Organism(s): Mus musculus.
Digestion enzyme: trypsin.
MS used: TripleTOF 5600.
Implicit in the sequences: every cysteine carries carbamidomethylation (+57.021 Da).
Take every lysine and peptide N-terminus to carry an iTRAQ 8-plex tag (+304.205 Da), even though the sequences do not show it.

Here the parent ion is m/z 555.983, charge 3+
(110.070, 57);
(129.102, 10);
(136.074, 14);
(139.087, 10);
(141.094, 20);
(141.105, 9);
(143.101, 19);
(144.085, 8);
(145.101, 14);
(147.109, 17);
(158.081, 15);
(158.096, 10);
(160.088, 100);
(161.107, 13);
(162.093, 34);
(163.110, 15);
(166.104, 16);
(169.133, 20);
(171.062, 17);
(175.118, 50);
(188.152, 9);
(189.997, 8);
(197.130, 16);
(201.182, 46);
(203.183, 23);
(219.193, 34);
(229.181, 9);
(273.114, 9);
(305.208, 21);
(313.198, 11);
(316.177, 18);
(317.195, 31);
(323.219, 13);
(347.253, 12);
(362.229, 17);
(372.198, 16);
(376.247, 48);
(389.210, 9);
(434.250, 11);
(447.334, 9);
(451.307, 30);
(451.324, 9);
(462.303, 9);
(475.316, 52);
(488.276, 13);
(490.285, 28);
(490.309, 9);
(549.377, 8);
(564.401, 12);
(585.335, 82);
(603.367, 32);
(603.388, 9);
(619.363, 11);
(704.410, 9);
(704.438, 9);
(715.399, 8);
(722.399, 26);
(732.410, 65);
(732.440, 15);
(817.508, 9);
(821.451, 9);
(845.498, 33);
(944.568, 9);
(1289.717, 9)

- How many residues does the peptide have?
  It has 12 residues.

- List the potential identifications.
  * AVQELVHPVVDR (confident)

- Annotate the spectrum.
  y5	585.335
b4	732.410
imm H	110.070
b2	475.316
y1	175.118
b1	376.247
b5	845.498
b3	603.367
y6	722.399
whole tag	305.208
y4	488.276
y2-NH3	273.114
y3	389.210
a5	817.508
y7	821.451
b6	944.568
b4-NH3	715.399

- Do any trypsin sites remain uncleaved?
  No.

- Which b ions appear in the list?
  b1, b2, b3, b4, b5 and b6.